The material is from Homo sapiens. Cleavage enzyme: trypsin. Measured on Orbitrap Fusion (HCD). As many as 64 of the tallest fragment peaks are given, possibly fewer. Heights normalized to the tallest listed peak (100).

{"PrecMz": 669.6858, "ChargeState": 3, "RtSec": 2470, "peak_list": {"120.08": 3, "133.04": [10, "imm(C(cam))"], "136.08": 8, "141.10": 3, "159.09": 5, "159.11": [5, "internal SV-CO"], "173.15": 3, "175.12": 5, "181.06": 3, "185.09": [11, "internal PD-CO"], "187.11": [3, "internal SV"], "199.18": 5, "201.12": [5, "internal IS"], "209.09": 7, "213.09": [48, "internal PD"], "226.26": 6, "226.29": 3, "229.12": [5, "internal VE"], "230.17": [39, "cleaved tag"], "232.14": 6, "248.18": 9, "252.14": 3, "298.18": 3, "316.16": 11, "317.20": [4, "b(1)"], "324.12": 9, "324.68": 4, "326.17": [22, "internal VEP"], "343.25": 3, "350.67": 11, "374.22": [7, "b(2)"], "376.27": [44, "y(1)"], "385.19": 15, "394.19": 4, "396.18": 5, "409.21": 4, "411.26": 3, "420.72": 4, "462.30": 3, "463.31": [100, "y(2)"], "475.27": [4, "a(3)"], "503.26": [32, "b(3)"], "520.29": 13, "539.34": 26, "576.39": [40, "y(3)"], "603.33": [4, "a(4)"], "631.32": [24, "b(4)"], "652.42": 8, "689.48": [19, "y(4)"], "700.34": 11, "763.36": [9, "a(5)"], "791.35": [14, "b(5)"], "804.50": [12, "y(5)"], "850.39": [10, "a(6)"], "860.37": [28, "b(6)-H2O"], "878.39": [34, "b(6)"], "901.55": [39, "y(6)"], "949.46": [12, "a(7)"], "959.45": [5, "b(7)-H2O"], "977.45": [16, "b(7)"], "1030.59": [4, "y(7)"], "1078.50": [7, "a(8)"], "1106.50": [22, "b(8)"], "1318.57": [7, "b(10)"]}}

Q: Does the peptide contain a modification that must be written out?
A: Yes, namely a TMT 6/10/11-plex tag on the N-terminus, carbamidomethylation on C5 and a TMT 6/10/11-plex tag on K14.

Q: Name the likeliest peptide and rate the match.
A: [TMT6plex]-SGEQC[Carbamidomethyl]SVEPDLISK[TMT6plex]
P(correct): 99%

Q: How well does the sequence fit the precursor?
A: Against the calculated m/z of 669.6871, the error is -2.0 ppm.

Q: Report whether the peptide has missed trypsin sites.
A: It has none.

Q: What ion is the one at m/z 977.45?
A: m/z 977.45 corresponds to b(7), i.e. the first 7 residues (SGEQCSV), charge 1+.

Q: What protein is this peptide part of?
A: Integrator complex subunit 1 (INTS1, Q8N201), residues 1530 to 1543.